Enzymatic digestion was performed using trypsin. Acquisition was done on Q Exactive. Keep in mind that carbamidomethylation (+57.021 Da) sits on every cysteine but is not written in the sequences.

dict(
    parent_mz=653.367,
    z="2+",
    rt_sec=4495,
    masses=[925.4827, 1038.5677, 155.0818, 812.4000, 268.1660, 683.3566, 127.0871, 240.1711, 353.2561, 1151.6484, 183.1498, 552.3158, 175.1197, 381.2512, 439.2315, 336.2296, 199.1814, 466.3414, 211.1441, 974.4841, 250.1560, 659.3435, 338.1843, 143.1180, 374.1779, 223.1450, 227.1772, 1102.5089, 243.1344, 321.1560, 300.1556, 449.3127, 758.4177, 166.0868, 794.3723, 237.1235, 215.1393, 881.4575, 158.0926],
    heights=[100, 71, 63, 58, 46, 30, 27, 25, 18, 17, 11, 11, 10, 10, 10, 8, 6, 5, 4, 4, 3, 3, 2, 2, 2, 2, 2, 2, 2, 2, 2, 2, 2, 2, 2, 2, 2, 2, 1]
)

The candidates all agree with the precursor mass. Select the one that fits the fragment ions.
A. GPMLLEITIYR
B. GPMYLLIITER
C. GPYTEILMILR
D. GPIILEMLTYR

Chosen: D (GPIILEMLTYR). Number of matched b and y ions: 5 for A, 3 for B, 3 for C and 12 for D.

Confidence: high, 99%
Fragment matches: {"127.0871": "a2", "155.0818": "b2", "158.0926": "y1-17", "175.1197": "y1", "183.1498": "int PI-28", "199.1814": "int II-28", "211.1441": "int PI", "215.1393": "int LT", "227.1772": "int II", "240.1711": "a3", "243.1344": "int LE", "250.1560": "b3-18", "268.1660": "b3", "321.1560": "y2-17", "338.1843": "y2", "353.2561": "a4", "374.1779": "int LEM", "381.2512": "b4", "439.2315": "y3", "552.3158": "y4", "683.3566": "y5", "812.4000": "y6", "925.4827": "y7", "1038.5677": "y8", "1151.6484": "y9"}